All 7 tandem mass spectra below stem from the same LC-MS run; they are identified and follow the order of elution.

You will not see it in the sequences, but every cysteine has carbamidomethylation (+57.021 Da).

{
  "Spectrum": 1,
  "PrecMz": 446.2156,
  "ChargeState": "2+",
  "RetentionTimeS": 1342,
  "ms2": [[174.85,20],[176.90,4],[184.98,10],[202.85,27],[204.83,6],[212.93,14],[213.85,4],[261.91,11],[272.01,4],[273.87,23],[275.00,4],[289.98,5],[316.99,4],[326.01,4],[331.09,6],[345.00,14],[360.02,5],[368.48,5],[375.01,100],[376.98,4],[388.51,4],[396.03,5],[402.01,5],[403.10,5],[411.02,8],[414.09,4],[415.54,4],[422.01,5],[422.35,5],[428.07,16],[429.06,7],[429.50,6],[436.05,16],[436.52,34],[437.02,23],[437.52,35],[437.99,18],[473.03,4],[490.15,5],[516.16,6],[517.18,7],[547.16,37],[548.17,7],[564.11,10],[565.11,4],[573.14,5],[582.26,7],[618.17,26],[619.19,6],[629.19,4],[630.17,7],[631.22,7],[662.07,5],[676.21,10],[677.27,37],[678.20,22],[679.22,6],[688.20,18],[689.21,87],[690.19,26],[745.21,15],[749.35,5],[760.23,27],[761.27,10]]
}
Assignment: MAAAGLDDK
Assignment confidence: 0.99
Molecular formula: C36H62N10O14S
Monoisotopic mass: 890.4168 Da
Bonds covered: 8 of 8
Order taken from the database: none
Matched peaks:
* 689.21 = y7
* 547.16 = y5
* 437.52 = precursor-H2O 2+
* 202.85 = b2
* 760.23 = y8
* 690.19 = y7 M+1
* 618.17 = y6
* 273.87 = b3 or y5 2+
* 174.85 = a2
* 745.21 = b8
* 345.00 = b4
* 261.91 = y2
* 184.98 = b2-H2O
* 761.27 = y8 M+1
* 548.17 = y5 M+1
* 630.17 = b7
* 619.19 = y6 M+1
* 360.02 = y3-NH3
* 490.15 = y4
* 402.01 = b5
* 316.99 = a4
* 376.98 = y3

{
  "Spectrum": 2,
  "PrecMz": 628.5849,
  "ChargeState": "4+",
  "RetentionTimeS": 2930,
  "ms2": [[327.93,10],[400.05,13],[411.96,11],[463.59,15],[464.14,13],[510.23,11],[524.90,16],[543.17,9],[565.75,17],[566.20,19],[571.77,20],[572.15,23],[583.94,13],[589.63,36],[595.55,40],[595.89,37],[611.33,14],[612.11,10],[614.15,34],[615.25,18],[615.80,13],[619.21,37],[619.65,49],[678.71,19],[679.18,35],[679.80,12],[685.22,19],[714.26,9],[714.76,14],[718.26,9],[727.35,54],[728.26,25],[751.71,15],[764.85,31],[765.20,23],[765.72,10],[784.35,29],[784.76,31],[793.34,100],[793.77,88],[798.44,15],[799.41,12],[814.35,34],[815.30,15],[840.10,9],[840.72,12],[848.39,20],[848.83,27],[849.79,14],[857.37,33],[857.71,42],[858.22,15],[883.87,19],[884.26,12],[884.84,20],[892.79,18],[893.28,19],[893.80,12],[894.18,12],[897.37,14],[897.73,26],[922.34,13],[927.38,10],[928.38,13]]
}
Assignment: LKADSVIAQGTAPHTVGFVEAQGSK
Assignment confidence: 0.90
Molecular formula: C110H179N31O36
Monoisotopic mass: 2510.3129 Da
Bonds covered: 10 of 24
Order taken from the database: L1-V6, P13-V16, G17-F18, E20-K25
Matched peaks:
* 793.34 = y16 2+
* 727.35 = b7
* 857.71 = y17 2+
* 619.21 = y6
* 595.89 = y18 3+
* 679.18 = y13 2+
* 614.15 = b6
* 764.85 = y15 2+
* 897.73 = b18 2+
* 728.26 = b7 M+1
* 848.39 = y8-NH3 or y17-H2O 2+
* 615.25 = b6 M+1
* 892.79 = y18 2+
* 798.44 = b8
* 922.34 = y9
* 718.26 = y7
* 714.26 = y14 2+

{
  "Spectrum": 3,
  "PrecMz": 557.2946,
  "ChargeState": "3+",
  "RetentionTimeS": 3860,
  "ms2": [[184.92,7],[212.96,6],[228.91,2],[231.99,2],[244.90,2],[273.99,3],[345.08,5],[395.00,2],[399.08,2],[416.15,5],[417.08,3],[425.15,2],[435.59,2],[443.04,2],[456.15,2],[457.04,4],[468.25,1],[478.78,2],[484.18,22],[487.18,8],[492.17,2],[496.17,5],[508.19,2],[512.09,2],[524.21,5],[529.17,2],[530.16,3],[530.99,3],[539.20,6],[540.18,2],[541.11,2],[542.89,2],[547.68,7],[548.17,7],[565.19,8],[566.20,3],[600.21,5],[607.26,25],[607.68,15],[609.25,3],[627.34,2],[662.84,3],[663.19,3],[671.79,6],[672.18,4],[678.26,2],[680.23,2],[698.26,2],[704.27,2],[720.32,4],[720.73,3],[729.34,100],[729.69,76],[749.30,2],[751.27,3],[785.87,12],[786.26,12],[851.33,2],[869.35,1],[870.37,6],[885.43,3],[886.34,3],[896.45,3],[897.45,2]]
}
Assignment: VLDEPFVGHSMLVAR
Assignment confidence: 0.99
Molecular formula: C75H120N20O21S
Monoisotopic mass: 1668.8658 Da
Bonds covered: 6 of 14
Order taken from the database: P5-V7, G8-L12, V13-R15
Matched peaks:
* 729.34 = y13 2+
* 607.68 = y11 2+
* 785.87 = y14 2+
* 870.37 = y8
* 212.96 = b2
* 671.79 = y12 2+
* 345.08 = y3
* 457.04 = b4

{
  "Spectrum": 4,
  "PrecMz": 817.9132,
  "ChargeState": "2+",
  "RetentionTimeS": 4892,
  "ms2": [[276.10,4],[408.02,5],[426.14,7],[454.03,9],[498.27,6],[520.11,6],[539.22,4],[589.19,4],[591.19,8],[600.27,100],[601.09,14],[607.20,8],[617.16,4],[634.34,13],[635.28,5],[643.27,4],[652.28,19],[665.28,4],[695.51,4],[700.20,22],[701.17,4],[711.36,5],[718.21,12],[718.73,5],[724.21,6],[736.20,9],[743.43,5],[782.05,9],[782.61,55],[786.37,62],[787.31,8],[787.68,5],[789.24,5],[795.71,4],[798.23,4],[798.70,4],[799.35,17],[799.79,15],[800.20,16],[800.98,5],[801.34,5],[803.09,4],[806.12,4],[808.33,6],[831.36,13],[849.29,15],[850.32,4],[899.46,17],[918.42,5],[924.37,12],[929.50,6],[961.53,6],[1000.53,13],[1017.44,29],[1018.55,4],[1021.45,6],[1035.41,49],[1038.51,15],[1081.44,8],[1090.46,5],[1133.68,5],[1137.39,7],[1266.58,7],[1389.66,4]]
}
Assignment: ELGGDYTLWPVQTR
Assignment confidence: 0.90
Molecular formula: C74H111N19O23
Monoisotopic mass: 1633.8100 Da
Bonds covered: 5 of 13
Order taken from the database: E1-Y6, P10-Q12, T13-R14
Matched peaks:
* 600.27 = y5
* 786.37 = y6
* 1035.41 = b9
* 1017.44 = b9-H2O
* 899.46 = y7
* 849.29 = b8
* 601.09 = y5 M+1
* 831.36 = b8-H2O
* 1000.53 = y8
* 718.21 = b7-H2O
* 454.03 = b5-H2O
* 736.20 = b7
* 787.31 = y6 M+1
* 607.20 = a6
* 1018.55 = b9-H2O M+1
* 617.16 = b6-H2O
* 276.10 = y2
* 850.32 = b8 M+1

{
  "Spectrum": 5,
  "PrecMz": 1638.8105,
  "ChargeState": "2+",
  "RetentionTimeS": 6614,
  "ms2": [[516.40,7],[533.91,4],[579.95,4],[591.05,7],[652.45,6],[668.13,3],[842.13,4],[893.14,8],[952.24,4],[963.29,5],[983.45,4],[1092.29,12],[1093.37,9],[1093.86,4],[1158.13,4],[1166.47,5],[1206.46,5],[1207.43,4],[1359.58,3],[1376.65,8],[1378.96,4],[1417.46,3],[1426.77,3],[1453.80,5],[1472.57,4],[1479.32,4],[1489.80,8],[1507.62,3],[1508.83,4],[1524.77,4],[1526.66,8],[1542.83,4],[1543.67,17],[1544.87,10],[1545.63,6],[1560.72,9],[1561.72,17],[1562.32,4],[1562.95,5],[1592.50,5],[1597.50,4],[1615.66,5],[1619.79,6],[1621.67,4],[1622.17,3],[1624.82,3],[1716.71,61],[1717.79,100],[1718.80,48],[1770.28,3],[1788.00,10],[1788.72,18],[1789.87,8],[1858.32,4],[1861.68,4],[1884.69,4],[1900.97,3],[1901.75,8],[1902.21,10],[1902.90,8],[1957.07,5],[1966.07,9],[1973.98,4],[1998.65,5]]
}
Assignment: STLSLISGSSDVNDLAPSDLVIEAATEDETVK
Assignment confidence: 0.90
Molecular formula: C138H230N34O57
Monoisotopic mass: 3275.6144 Da
Bonds covered: 6 of 31
Order taken from the database: S1-D14, S18-I22, A24-K32
Matched peaks:
* 1716.71 = y16
* 1543.67 = b16-NH3
* 1092.29 = y10
* 1788.00 = y17
* 1544.87 = b16-NH3 M+1
* 1093.37 = y10 M+1
* 1560.72 = b16
* 1489.80 = b15
* 1376.65 = b14
* 1619.79 = y15
* 963.29 = y9
* 1472.57 = b15-NH3
* 1542.83 = b16-H2O
* 1359.58 = b14-NH3
* 1900.97 = y18

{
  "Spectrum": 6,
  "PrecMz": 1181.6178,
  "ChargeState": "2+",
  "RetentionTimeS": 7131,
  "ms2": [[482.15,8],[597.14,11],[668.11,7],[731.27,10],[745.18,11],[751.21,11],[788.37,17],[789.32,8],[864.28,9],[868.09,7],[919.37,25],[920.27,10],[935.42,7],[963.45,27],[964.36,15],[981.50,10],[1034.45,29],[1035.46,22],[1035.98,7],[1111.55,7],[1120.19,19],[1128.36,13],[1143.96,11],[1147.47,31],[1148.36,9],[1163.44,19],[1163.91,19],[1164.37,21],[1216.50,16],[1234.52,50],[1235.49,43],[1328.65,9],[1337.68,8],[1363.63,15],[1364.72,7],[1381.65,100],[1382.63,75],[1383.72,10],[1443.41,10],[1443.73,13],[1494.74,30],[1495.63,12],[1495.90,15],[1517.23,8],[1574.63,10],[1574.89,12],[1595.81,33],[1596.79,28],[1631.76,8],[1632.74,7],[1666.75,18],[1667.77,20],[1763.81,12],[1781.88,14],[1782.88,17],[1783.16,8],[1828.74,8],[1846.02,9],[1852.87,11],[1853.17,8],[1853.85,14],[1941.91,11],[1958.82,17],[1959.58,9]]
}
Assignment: VPEALADATIFSLDMGTLLAGTR
Assignment confidence: 0.99
Molecular formula: C104H172N26O34S
Monoisotopic mass: 2361.2250 Da
Bonds covered: 13 of 22
Order taken from the database: V1-L5, T17-L19, A20-R23
Matched peaks:
* 1381.65 = y13
* 1382.63 = y13 M+1
* 1234.52 = y12
* 1235.49 = y12 M+1
* 1595.81 = y15
* 1147.47 = y11
* 1494.74 = y14
* 1034.45 = y10
* 1596.79 = y15 M+1
* 963.45 = b10-H2O
* 919.37 = y9
* 1035.46 = y10 M+1
* 1667.77 = y16 M+1
* 1666.75 = y16
* 788.37 = y8
* 1958.82 = b19
* 1782.88 = y17 M+1
* 1216.50 = y12-H2O
* 964.36 = b10-H2O M+1
* 1363.63 = y13-H2O
* 1781.88 = y17
* 1128.36 = b11
* 1443.73 = b14
* 1763.81 = y17-H2O
* 1495.63 = y14 M+1
* 1852.87 = y18
* 981.50 = b10
* 731.27 = y7
* 920.27 = y9 M+1
* 1574.63 = b15
* 1328.65 = b13
* 1148.36 = y11 M+1
* 789.32 = y8 M+1
* 1631.76 = b16
* 1828.74 = b18-NH3
* 482.15 = a5
* 1364.72 = y13-H2O M+1
* 1111.55 = b11-NH3
* 1632.74 = b16 M+1

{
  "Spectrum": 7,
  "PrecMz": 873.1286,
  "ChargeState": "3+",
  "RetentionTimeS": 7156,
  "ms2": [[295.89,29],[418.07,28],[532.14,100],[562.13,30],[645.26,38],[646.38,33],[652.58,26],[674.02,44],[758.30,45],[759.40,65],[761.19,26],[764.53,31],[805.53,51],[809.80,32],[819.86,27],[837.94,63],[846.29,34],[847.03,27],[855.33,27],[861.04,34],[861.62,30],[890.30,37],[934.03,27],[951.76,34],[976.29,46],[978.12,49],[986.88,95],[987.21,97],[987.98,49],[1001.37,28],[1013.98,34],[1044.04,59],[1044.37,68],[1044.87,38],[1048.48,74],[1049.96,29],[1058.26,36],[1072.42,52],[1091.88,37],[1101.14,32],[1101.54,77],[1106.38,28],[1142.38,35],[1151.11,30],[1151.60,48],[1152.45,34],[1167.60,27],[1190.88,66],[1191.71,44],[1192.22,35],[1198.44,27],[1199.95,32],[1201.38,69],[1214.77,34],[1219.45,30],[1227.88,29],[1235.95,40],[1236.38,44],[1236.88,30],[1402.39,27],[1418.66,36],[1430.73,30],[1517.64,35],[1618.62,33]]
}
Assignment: AFADVGTIAEETAAAVVDQLIGGTVAK
Assignment confidence: 0.90
Molecular formula: C115H189N29O40
Monoisotopic mass: 2616.3647 Da
Bonds covered: 13 of 26
Order taken from the database: A1-F2, A3-A9, E10-A14, D18-Q19, V25-A26
Matched peaks:
* 532.14 = y6
* 987.21 = b20 2+
* 759.40 = b16 2+
* 1072.42 = b22 2+
* 978.12 = b20-H2O 2+ or y20 2+
* 758.30 = y8
* 1236.38 = b26 2+
* 674.02 = b14 2+
* 645.26 = y7
* 1418.66 = b15
* 1517.64 = b16
* 846.29 = b9
* 1199.95 = y25 2+
* 1151.11 = b24 2+
* 1001.37 = y10
* 418.07 = y4

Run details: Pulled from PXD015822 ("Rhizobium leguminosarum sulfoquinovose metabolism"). The biological source of the sample is Rhizobium cf. leguminosarum. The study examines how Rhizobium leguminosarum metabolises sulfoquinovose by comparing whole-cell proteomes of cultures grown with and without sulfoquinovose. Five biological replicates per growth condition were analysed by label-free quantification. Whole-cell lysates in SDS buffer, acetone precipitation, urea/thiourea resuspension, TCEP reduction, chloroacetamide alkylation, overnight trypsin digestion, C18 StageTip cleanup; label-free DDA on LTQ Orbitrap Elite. Conditions of this sample: material: whole cell lysate; treatment: sulfoquinovose. Proteolysis: trypsin. Peptides were fragmented with CID and the spectra were recorded on LTQ Orbitrap Elite. Fragment masses are of low resolution, good to about 0.5 m/z.